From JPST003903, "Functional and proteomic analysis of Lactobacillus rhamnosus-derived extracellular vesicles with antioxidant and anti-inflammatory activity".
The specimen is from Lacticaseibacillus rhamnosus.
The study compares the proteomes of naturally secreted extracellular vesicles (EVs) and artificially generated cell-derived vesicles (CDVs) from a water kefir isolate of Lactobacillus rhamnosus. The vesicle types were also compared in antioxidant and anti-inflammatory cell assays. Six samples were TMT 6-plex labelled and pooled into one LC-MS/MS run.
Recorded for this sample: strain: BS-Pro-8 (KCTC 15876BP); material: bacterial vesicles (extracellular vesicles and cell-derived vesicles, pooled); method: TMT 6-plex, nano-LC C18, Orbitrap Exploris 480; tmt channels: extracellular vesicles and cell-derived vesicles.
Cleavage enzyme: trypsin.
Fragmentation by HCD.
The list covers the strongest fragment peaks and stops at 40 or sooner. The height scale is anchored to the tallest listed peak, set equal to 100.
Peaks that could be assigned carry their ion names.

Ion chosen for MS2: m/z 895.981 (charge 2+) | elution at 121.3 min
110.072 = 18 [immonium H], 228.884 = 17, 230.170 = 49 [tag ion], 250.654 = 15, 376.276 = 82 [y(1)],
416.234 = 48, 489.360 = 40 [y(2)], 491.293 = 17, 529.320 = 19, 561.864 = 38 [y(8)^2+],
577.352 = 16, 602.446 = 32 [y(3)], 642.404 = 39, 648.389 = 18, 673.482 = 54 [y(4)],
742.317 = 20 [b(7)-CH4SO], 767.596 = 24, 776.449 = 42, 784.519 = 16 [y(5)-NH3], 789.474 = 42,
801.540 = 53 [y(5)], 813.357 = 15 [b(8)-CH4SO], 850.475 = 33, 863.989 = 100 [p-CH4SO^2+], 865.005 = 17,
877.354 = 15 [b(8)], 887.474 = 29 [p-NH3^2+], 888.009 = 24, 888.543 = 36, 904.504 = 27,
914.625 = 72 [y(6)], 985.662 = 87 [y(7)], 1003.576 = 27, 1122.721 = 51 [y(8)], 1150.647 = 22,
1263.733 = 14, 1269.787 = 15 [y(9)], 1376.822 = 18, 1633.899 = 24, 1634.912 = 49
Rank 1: M[Oxidation]GSETFHALQALLK[TMT6plex] - highly likely
Modifications: oxidation on M1 and a TMT 6/10/11-plex tag on K14
Monoisotopic mass: 1789.9599 Da
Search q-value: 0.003
Source protein: Enolase (eno, A0A171JAF8)
Location: 181-194
Taxon: Lacticaseibacillus rhamnosus